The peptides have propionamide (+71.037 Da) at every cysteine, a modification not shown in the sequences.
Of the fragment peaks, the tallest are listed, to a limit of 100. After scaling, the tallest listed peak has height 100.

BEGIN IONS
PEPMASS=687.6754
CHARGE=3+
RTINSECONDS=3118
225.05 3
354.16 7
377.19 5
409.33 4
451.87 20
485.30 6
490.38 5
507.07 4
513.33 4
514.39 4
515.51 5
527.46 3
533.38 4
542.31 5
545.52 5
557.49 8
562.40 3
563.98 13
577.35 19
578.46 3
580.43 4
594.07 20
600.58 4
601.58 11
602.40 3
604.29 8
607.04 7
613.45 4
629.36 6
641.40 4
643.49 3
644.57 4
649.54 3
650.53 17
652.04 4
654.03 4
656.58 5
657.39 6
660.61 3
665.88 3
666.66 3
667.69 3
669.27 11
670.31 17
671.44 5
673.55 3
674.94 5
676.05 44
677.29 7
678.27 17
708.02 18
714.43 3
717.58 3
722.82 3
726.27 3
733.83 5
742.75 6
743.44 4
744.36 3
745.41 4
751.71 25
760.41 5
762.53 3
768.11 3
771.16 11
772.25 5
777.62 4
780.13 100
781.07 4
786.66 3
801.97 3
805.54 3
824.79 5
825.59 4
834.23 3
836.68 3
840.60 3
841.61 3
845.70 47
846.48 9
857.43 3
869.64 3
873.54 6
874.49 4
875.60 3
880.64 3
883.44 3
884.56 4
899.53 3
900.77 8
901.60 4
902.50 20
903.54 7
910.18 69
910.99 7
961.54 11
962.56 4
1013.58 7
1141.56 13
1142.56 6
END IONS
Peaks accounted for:
y3: 377.19
y4: 490.38
y5: 577.35
y6: 676.05
y7: 805.54
y8: 902.50
y8++: 451.87
y10++: 594.07
y11++: 650.53
y12++: 708.02
y13++: 751.71
y14++: 780.13
y15++: 845.70
y15+++: 563.98
y16++: 910.18
y14-H2O++: 771.16
b10-H2O: 1141.56
y5 isotope: 578.46
y8 isotope: 903.54
b10-H2O isotope: 1142.56
Top candidate: EIEMGSDLRQPEVSIAMR
Confidence: very high
Mods: none
Theoretical neutral mass: 2060.0031 Da
Error: +0.6 ppm
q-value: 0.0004
Precursor neutral mass: 2060.004 Da
Order taken from the database: E1-I2, R9-Q10, A16-R18

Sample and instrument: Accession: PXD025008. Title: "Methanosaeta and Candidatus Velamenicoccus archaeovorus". The proteins had been digested by trypsin. Acquired on LTQ Orbitrap Velos with CID. Fragment masses are of low resolution, good to about 0.5 m/z.